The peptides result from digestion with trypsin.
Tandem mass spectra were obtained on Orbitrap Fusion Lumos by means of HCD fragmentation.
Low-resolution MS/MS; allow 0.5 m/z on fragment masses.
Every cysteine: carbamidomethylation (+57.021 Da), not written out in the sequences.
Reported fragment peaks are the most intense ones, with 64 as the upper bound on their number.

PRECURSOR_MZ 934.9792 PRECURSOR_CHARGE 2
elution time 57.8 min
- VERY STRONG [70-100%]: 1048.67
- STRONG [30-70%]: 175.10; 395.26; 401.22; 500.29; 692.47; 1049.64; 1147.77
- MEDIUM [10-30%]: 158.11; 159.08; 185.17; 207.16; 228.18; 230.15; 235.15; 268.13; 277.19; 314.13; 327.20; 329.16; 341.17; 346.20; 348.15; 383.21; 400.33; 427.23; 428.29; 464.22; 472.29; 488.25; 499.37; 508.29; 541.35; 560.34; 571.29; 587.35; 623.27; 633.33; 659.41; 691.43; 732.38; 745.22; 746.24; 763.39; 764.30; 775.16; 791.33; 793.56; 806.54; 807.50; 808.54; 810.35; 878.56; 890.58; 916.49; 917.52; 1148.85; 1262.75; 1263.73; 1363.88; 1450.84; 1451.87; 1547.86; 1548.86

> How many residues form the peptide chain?
18 residues.

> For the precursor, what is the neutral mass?
1867.944 Da = 2 × (m/z − 1.00728).

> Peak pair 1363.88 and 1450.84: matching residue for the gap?
Between the peaks lies a gap of 86.96, matching serine (S), for which the residue mass is 87.03.

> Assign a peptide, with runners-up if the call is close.
* AYSPSTDVIGADALIYGR (almost certain)

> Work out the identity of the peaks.
175.10 -> y(1) +R | 395.26 -> y(3) +YG | 508.29 -> y(4) +I | 692.47 -> y(6) +AL | 807.50 -> y(7) +D | 878.56 -> y(8) +A | 1048.67 -> y(10) +IG | 1147.77 -> y(11) +V | 1262.75 -> y(12) +D | 1363.88 -> y(13) +T | 1450.84 -> y(14) +S | 1547.86 -> y(15) +P | 235.15 -> b(2) +AY | 158.11 -> y(1)-NH3 | 401.22 -> b(4)-H2O | 488.25 -> b(5)-H2O | 916.49 -> b(9)-H2O | 207.16 -> a(2) | 1049.64 -> y(10) iso1 | 1148.85 -> y(11) iso1 | 1263.73 -> y(12) iso1 | 1451.87 -> y(14) iso1 | 1548.86 -> y(15) iso1

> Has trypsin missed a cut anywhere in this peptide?
None present.

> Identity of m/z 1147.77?
m/z 1147.77 corresponds to y(11), i.e. the last 11 residues (VIGADALIYGR), charge 1+.